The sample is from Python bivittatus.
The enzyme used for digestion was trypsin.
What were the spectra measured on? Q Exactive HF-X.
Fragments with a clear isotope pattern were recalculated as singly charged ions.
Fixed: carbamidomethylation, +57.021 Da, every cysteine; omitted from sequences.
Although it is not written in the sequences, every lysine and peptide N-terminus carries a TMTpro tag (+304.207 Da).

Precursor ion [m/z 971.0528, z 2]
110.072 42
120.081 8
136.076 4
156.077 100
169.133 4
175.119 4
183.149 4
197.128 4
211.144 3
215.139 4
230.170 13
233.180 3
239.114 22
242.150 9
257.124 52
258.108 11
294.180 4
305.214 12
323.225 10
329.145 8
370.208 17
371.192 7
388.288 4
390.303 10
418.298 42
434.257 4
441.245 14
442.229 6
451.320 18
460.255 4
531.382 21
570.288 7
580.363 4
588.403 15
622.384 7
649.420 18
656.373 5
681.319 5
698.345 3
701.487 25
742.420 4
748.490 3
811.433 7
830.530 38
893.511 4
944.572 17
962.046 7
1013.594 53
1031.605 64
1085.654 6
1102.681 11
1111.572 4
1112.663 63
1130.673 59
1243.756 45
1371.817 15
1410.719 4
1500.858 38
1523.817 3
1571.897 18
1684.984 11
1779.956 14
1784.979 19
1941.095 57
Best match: LLGLENSVLQEALTH 99%
Modified residues: only the fixed ones | Chemical formula: C80[13C]7H146N20[15N]2O27 | Calculated monoisotopic mass: 1940.0903 Da | Precursor mass error: +0.4 ppm | Intensity explained: 85% | Bonds covered: 14 of 14 | Protein: Unconventional myosin-Ic (MYO1C, A0A9F2R652) | Location: 306-320 | Organism: Python bivittatus | Peptide ends: one end was not made by the enzyme
Peak assignments:
110.072 42 immonium H
120.081 8 unassigned
136.076 4 unassigned
156.077 100 y1
169.133 4 unassigned
175.119 4 unassigned
183.149 4 unassigned
197.128 4 int LT-H2O
211.144 3 unassigned
215.139 4 int LT
230.170 13 unassigned
233.180 3 unassigned
239.114 22 y2-H2O
242.150 9 int LQ
257.124 52 y2
258.108 11 int QE
294.180 4 unassigned
305.214 12 tag ion
323.225 10 unassigned
329.145 8 int QEA
370.208 17 y3
371.192 7 int LQE
388.288 4 unassigned
390.303 10 a1
418.298 42 b1
434.257 4 unassigned
441.245 14 y4
442.229 6 int LQEA
451.320 18 unassigned
460.255 4 unassigned
531.382 21 b2
570.288 7 y5
580.363 4 unassigned
588.403 15 b3
622.384 7 unassigned
649.420 18 unassigned
656.373 5 unassigned
681.319 5 y6-NH3
698.345 3 y6
701.487 25 b4
742.420 4 unassigned
748.490 3 unassigned
811.433 7 y7
830.530 38 b5
893.511 4 unassigned
944.572 17 b6
962.046 7 precursor-H2O^2
1013.594 53 b7-H2O
1031.605 64 b7
1085.654 6 unassigned
1102.681 11 a8
1111.572 4 y10
1112.663 63 b8-H2O
1130.673 59 b8
1243.756 45 b9
1371.817 15 b10
1410.719 4 y13
1500.858 38 b11
1523.817 3 y14
1571.897 18 b12
1684.984 11 b13
1779.956 14 unassigned
1784.979 19 unassigned
1941.095 57 precursor